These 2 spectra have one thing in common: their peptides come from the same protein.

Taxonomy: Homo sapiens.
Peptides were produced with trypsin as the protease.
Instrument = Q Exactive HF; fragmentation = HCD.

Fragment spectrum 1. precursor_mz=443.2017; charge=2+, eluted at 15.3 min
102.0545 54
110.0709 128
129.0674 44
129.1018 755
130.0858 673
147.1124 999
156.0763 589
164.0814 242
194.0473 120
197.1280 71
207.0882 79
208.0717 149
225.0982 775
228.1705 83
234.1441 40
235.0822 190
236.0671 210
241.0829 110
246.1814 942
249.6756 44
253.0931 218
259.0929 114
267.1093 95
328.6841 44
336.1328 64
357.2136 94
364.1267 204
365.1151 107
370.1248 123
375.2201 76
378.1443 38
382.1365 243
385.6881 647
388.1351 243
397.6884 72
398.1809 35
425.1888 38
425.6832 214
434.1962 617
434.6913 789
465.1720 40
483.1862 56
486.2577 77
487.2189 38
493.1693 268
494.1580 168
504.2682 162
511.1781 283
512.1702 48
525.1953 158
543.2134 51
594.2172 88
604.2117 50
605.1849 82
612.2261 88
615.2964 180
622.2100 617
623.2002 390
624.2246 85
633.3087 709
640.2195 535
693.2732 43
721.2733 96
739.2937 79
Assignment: N(deam)HEEEVK [99%]
Fragment matches: 102.05 is immonium E, 110.07 is immonium H, 129.10 is y1-H2O, 130.09 is y1-NH3, 147.11 is y1, 225.10 is a2, 228.17 is y2-H2O, 235.08 is b2-H2O, 236.07 is b2-NH3, 241.08 is int. EE-H2O, 246.18 is y2, 253.09 is b2, 259.09 is int. EE, 267.11 is int. HE, 357.21 is y3-H2O, 364.13 is b3-H2O, 370.12 is int. EEE-H2O, 375.22 is y3, 382.14 is b3, 385.69 is y6++, 388.14 is int. EEE, 434.20 is parent-H2O++, 434.69 is parent-NH3++, 483.19 is a4, 486.26 is y4-H2O, 493.17 is b4-H2O, 494.16 is b4-NH3, 504.27 is y4, 511.18 is b4, 525.20 is int. HEEE, 612.23 is a5, 615.30 is y5-H2O, 622.21 is b5-H2O, 623.20 is b5-NH3, 633.31 is y5, 640.22 is b5, 721.27 is b6-H2O, 739.29 is b6

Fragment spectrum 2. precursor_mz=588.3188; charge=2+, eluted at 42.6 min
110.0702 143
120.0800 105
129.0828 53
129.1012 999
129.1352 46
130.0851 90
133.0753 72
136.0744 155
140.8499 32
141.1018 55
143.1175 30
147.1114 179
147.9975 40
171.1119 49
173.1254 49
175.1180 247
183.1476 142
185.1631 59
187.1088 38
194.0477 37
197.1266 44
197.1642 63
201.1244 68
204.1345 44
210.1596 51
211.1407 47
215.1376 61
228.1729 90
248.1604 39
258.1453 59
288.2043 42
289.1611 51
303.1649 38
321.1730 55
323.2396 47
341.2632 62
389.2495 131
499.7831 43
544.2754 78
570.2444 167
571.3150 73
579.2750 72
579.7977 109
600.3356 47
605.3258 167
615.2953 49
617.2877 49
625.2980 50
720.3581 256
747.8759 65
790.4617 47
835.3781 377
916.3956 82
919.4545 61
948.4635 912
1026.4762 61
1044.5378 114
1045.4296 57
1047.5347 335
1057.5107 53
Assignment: KVIDDTN(deam)ITR [98%]
Fragment matches: 175.12 is y1, 197.13 is int. IT-H2O, 210.16 is b2-H2O, 211.14 is b2-NH3, 215.14 is int. IT, 228.17 is b2, 303.16 is y5++, 323.24 is b3-H2O, 389.25 is y3, 571.32 is b5, 579.80 is parent-NH3++, 605.33 is y5, 720.36 is y6, 835.38 is y7, 948.46 is y8, 1047.53 is y9

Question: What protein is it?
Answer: Keratin, type I cytoskeletal 18 (KRT18, P05783).

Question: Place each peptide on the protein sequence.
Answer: KVIDDTNITR (187-196), NHEEEVK (216-222).

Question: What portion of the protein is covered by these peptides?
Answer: 17 of the 430 residues, or 4%.